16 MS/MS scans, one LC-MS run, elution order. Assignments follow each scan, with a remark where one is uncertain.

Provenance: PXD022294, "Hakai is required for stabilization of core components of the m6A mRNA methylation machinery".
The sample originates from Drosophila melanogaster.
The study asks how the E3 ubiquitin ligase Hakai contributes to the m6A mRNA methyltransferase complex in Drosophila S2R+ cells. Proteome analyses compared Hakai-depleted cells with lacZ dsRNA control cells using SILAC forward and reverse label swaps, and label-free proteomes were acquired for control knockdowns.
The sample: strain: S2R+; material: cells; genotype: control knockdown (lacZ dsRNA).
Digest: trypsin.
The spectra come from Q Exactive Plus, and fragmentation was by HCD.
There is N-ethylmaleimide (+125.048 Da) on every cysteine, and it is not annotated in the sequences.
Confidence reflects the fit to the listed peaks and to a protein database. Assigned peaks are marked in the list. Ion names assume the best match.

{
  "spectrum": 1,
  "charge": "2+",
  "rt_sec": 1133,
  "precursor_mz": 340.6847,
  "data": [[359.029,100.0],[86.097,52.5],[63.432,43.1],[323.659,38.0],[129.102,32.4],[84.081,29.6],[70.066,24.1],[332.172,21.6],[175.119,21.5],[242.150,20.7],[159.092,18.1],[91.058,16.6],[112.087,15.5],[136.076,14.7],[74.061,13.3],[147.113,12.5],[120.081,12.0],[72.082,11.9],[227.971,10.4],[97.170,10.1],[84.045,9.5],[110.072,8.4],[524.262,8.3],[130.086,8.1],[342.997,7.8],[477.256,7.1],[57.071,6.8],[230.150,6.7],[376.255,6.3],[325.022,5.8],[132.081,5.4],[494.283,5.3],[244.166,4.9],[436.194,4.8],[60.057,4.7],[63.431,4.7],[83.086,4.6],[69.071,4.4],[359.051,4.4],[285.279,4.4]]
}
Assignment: not identified

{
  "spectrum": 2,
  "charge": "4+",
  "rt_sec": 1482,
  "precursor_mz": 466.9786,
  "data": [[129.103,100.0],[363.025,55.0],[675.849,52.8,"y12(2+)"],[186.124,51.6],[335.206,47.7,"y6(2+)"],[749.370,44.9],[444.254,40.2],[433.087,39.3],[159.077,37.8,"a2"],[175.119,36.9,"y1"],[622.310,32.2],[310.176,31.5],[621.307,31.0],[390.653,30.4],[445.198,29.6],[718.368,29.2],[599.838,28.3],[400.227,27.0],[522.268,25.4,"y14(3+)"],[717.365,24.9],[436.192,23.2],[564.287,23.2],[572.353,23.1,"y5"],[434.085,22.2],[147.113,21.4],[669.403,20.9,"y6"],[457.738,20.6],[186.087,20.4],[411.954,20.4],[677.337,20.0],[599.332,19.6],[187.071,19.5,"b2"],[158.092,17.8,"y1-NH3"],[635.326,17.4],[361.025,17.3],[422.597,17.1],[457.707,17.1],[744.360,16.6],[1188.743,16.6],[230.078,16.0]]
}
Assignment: DANDVSDDRHAPPATKR 90%
Calculated monoisotopic mass: 1863.8824 Da
Precursor error: +1.6 ppm
Bond coverage: 6 of 16
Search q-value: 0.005
Taxon: Drosophila melanogaster
Stretches of unproven order: D1-A2, D4-V5, S6-A11, P13-K16

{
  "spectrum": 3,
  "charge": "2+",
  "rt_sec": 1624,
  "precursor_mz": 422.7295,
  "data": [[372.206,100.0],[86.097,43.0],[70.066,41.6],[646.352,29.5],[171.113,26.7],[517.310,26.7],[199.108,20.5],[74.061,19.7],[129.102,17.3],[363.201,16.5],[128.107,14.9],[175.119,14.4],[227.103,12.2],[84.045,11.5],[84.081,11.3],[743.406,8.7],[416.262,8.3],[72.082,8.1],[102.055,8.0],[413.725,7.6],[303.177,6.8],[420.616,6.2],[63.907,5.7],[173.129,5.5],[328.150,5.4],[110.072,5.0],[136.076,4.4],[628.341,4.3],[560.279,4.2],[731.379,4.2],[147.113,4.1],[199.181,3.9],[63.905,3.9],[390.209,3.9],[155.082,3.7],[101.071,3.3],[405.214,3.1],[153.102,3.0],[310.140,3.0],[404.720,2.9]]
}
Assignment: unassigned

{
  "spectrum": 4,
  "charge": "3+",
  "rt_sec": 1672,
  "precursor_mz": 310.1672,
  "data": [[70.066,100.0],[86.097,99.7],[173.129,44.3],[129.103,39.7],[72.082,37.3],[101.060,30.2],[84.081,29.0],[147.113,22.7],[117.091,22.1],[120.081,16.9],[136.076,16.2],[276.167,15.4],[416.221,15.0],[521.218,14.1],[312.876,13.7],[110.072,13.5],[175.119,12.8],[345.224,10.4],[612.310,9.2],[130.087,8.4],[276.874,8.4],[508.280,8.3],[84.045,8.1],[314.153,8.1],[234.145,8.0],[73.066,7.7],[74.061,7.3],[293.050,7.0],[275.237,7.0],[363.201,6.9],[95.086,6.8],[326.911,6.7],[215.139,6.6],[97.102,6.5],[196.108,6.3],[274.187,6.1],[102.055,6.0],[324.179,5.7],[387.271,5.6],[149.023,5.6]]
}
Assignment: unidentified

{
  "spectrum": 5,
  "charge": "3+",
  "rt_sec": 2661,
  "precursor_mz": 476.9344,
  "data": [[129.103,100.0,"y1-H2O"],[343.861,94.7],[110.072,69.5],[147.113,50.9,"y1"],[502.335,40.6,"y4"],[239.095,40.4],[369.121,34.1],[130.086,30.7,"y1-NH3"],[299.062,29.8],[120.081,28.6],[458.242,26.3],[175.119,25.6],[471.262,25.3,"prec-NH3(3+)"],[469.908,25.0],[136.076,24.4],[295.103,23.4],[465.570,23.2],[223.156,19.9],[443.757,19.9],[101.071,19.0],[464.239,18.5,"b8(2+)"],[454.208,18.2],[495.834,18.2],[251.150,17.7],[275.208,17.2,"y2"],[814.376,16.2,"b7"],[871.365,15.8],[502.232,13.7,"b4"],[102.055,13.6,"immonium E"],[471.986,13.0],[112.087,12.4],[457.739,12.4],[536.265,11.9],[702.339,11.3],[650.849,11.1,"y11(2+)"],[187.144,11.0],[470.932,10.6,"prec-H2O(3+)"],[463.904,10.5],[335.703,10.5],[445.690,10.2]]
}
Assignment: KPEM(+15.99)PNTINLKK 95%
Calculated monoisotopic mass: 1427.7806 Da
Precursor error: +0.5 ppm
Bond coverage: 6 of 11
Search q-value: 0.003
Taxon: Drosophila melanogaster
Stretches of unproven order: P2-M4, P5-T7, N9-L10

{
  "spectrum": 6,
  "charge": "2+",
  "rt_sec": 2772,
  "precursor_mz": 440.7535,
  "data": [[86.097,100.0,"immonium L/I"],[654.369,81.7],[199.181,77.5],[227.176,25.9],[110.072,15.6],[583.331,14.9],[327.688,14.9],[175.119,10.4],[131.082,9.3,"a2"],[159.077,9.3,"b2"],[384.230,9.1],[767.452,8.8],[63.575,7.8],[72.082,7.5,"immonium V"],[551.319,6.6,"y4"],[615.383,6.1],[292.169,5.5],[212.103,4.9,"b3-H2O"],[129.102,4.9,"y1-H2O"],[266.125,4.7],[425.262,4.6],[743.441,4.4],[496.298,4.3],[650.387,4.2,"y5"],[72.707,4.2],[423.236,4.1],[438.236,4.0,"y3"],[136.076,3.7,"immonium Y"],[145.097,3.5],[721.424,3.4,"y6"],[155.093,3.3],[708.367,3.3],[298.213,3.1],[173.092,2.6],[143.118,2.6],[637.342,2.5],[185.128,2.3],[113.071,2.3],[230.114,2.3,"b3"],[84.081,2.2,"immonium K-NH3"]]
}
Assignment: ASAVLYQK via the M+1 peak 25%; alternatively HQLVLDR 15%
The fragments do not clearly separate these candidates.
Probably mixed in: IIASAHIR, 2+, precursor 440.77. Ions: y1 175.119, b2 227.176, b3 298.213, y3 425.262, y4 496.298, y5 583.331, y6 654.369, y7 767.452

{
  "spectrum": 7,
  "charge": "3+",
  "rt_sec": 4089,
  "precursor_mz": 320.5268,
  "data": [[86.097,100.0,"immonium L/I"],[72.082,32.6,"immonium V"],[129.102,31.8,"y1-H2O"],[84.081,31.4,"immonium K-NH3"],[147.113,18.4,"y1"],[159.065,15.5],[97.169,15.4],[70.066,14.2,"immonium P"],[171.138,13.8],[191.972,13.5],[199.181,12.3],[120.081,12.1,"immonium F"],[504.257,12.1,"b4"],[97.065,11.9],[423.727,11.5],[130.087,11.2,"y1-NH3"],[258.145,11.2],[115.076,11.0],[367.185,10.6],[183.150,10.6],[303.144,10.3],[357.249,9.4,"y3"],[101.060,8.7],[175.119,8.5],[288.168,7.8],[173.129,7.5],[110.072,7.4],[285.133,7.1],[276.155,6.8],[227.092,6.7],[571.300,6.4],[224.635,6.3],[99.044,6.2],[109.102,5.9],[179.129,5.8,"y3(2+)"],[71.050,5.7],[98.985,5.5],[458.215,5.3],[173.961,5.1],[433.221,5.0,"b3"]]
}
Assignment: FREAVPIK 55%

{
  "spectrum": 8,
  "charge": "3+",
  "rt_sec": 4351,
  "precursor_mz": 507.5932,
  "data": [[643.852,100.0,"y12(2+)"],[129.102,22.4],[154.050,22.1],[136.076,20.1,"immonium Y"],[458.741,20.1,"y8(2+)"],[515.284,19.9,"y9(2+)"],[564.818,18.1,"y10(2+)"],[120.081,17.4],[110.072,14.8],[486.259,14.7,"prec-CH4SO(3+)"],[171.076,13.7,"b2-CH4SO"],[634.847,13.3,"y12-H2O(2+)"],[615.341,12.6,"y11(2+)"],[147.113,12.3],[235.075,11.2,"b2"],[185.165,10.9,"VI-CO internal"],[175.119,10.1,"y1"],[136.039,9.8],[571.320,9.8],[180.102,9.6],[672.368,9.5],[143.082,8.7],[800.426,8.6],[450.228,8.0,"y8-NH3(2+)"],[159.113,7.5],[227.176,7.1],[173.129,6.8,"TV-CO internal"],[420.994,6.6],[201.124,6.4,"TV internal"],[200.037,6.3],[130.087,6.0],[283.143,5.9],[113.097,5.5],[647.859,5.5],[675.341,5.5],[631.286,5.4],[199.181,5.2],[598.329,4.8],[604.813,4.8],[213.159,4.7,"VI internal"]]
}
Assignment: SM(+15.99)GTVIPRPNGGYR 90%
Calculated monoisotopic mass: 1519.7565 Da
Precursor error: +0.8 ppm
Bond coverage: 6 of 13
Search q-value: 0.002
Taxon: Drosophila melanogaster
Stretches of unproven order: S1-M2, P7-Y13

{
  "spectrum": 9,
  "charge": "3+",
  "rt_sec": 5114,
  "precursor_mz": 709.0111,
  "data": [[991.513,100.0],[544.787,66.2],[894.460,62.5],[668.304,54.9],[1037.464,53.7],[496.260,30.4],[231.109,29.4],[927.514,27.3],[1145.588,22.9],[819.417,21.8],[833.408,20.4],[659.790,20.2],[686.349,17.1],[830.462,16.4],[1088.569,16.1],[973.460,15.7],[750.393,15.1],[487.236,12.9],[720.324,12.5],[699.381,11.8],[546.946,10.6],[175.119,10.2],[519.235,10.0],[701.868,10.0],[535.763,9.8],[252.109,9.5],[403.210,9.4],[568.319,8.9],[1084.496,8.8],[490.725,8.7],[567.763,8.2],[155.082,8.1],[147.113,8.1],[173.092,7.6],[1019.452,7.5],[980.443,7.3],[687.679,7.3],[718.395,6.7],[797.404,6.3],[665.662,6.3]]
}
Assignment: unknown

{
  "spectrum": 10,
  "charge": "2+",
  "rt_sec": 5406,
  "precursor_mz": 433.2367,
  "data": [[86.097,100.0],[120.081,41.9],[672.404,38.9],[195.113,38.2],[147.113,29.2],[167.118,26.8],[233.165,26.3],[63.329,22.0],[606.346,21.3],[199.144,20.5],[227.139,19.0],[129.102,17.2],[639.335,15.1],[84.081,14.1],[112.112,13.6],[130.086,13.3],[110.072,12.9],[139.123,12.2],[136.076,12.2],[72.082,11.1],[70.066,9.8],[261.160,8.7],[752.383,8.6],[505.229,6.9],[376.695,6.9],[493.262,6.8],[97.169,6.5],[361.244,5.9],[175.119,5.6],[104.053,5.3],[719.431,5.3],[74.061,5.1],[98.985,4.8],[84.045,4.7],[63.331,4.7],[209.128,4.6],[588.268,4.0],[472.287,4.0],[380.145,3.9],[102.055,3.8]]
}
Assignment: unassigned

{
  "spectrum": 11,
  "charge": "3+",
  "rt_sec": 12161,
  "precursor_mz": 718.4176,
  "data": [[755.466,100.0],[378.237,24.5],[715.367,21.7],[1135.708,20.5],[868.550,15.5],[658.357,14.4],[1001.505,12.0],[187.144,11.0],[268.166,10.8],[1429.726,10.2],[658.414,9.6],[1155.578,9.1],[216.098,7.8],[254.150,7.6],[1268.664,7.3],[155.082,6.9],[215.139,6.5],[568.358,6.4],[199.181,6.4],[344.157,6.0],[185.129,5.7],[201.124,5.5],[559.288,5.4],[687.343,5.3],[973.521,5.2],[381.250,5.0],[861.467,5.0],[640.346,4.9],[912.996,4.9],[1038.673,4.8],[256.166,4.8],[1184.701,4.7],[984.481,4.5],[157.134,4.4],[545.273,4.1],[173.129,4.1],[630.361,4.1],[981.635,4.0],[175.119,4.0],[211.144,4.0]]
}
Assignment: no peptide assigned

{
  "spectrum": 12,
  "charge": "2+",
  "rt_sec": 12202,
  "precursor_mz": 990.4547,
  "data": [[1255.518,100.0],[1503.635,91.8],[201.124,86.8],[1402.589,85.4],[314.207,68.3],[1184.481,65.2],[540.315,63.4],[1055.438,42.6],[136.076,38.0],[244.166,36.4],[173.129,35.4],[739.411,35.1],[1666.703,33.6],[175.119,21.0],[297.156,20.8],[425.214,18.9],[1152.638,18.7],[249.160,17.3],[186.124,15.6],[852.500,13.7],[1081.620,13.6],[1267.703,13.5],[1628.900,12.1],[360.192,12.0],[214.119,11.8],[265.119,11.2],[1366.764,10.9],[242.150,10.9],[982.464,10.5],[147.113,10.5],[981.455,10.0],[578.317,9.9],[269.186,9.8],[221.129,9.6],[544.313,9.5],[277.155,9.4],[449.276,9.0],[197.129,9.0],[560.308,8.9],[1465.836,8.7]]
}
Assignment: not identified

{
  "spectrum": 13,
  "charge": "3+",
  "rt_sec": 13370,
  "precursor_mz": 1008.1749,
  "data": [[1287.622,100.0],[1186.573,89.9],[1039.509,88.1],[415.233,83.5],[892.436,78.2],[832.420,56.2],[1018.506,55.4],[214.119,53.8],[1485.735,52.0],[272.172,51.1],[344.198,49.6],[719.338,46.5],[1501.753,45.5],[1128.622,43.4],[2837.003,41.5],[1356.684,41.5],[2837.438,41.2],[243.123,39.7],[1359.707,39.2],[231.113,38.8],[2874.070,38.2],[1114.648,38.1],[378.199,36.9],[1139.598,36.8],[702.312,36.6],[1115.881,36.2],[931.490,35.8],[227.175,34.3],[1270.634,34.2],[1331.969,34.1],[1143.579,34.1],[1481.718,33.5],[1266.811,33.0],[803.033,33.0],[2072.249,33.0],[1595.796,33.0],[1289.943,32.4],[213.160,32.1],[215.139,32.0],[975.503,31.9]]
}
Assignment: not identified

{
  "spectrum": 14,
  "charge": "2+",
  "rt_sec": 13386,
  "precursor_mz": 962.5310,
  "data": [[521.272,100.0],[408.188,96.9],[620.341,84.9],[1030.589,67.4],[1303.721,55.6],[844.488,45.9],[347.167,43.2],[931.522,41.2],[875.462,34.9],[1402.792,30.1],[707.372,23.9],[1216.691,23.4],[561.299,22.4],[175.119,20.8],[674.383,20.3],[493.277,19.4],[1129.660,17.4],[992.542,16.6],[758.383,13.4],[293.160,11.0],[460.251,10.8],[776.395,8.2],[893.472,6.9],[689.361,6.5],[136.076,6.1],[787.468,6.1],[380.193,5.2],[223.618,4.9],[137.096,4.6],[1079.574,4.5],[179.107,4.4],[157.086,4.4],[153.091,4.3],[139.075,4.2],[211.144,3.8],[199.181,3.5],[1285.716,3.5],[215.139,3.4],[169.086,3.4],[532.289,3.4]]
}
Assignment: not identified

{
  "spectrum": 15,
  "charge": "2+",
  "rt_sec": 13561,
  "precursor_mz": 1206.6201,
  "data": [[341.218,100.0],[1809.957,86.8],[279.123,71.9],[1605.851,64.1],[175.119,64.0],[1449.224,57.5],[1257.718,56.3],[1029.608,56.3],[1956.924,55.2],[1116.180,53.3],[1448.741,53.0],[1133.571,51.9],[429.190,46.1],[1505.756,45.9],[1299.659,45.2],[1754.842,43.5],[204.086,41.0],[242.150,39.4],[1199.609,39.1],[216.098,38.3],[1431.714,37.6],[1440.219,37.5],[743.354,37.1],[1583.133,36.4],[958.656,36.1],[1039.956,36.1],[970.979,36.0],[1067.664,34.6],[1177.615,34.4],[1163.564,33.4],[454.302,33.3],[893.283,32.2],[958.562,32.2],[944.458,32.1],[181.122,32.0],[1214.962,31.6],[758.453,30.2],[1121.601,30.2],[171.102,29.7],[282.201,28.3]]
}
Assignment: no confident match

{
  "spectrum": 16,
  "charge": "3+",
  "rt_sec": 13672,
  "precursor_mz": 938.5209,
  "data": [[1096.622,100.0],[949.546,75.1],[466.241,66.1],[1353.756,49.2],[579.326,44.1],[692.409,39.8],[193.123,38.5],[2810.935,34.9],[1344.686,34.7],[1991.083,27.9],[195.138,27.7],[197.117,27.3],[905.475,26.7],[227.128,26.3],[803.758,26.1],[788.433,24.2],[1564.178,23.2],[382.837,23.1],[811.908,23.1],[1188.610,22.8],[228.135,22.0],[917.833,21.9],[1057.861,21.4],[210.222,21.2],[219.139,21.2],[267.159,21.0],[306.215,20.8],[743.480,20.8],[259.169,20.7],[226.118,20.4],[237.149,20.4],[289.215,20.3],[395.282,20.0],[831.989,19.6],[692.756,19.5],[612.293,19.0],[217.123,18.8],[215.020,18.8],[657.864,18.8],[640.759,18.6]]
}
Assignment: no peptide assigned